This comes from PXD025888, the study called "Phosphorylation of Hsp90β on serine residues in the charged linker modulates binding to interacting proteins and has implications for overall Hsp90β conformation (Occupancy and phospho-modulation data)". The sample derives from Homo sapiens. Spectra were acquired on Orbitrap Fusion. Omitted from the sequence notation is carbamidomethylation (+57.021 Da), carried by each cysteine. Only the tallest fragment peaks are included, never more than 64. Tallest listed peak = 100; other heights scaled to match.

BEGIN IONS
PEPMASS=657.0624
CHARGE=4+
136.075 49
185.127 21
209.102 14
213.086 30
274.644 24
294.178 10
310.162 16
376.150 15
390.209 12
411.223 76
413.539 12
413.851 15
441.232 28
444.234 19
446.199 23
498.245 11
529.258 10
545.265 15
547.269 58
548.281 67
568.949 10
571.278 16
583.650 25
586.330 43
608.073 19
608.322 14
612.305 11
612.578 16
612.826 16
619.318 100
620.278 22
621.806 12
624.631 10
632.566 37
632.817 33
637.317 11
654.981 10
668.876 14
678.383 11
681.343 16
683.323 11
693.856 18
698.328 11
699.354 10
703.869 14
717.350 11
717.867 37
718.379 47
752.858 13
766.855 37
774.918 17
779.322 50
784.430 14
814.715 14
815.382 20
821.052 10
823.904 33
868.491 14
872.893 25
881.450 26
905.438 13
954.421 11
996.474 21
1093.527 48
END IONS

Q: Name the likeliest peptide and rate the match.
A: AHR(+10.01)S(+79.97)PAS(+79.97)PR(+10.01)VPPVPDYVAHPER(+10.01) (prob. 0.99)

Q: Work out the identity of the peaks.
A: 136.075 imm. Y, 185.127 y1, 209.102 b2, 213.086 PD internal, 274.644 y4^2, 294.178 VPP internal, 310.162 y5^2, 376.150 PDY internal, 411.223 y3, 413.851 b10^3, 441.232 y7^2, 444.234 b4-H3PO4, 446.199 b11^3, 547.269 y9^2, 548.281 y4, 571.278 b10-H3PO4^2, 583.650 y15^3, 619.318 y5, 632.566 precursor-H3PO4^4, 632.817 precursor-H3PO4^4 iso1, 683.323 PDYVAH internal, 693.856 y12^2, 698.328 PAS(+79.97)PR(+10.01)V internal, 717.867 b13-H3PO4^2, 718.379 b13-H3PO4^2 iso1, 766.855 b13^2, 779.322 b7-H3PO4, 815.382 b14^2, 823.904 b15-H3PO4^2, 872.893 b15^2, 881.450 y7, 905.438 b16-H3PO4^2, 954.421 b16^2, 996.474 y8, 1093.527 y9

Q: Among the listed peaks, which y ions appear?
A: y1, y3, y4, y5, y7, y8, y9, y12 and y15.

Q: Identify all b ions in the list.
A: b2, b10, b11, b13, b14, b15 and b16.